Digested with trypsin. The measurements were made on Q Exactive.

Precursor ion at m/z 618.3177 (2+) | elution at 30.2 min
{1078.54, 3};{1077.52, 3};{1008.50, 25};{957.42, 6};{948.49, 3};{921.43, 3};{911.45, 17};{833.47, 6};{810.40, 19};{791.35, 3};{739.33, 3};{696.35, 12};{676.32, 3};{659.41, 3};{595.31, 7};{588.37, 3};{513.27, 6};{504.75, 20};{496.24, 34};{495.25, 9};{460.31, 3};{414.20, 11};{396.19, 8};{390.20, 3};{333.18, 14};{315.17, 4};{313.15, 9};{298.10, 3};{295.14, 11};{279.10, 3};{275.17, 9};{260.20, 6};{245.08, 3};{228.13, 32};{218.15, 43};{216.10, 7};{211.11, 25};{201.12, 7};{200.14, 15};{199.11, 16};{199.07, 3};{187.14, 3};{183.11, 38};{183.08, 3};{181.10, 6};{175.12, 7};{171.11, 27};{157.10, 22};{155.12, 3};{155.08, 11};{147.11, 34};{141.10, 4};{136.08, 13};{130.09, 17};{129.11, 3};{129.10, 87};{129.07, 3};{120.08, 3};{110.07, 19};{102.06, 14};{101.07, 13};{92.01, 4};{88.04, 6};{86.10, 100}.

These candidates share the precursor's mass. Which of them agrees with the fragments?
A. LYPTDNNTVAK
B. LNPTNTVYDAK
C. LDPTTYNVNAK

LNPTNTVYDAK, option B. Matching b and y ions: 2 for A, 11 for B and 2 for C.

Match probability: 99%
Matched peaks: y1 at 147.11, y2 at 218.15, y3 at 333.18, y4 at 496.24, y5 at 595.31, y6 at 696.35, y7 at 810.40, y8 at 911.45, y9 at 1008.50, y9(2+) at 504.75, b2 at 228.13, y1-18 at 129.10, y1-17 at 130.09, y2-17 at 201.12, y3-18 at 315.17, b2-17 at 211.11, a2 at 200.14, internal-PT-28 at 171.11, internal-PT-18 at 181.10, internal-PT at 199.11, internal-TN at 216.10, internal-YD at 279.10, internal-NPT-18 at 295.14, internal-NPT at 313.15, internal-PTNT at 414.20, internal-PTNTV at 513.27, imm(L/I) at 86.10, imm(D) at 88.04, imm(Y) at 136.08